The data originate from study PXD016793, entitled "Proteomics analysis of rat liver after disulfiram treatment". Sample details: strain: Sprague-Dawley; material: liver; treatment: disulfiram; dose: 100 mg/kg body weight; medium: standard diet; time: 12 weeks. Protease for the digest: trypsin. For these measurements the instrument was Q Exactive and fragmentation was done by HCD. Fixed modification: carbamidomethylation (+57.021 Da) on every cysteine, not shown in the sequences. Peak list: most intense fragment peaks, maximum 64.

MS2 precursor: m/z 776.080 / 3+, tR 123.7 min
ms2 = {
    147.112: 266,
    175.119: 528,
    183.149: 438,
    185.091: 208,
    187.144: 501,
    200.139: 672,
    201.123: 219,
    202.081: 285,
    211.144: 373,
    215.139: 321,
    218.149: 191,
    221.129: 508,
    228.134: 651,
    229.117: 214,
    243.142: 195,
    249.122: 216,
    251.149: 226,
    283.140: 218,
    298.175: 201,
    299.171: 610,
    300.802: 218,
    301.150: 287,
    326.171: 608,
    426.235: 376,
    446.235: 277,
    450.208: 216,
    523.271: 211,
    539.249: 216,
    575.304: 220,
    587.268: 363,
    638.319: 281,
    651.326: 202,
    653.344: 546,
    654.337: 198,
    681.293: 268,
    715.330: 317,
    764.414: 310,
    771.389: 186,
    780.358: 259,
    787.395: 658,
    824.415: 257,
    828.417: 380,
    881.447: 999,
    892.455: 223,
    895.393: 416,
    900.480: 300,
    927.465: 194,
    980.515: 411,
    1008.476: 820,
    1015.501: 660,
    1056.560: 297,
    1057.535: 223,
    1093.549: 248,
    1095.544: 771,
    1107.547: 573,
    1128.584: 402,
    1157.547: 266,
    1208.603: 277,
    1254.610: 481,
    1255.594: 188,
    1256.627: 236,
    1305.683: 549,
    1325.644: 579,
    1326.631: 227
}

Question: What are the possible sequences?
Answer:
* NSVNKLDLATLTEVLQHQM[Oxidation]R - 99%

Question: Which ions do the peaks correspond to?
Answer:
ion	m/z
y1	175.119
b2	202.081
b3-H2O	283.140
b3	301.150
y3	450.208
y4-CH4SO	523.271
y4	587.268
y5-CH4SO	651.326
y5	715.330
y6-CH4SO	764.414
b7	771.389
y6	828.417
y15^2	892.455
y7	927.465
b10	1056.560
y9	1157.547
Likely interfering peptide: NIAFVIDVSGSMSGR/2 at m/z 776.89, with b2 228.134, b3 299.171, b4 446.235, y7 681.293, y8 780.358, y9 895.393, y10 1008.476, y12 1254.610, y13 1325.644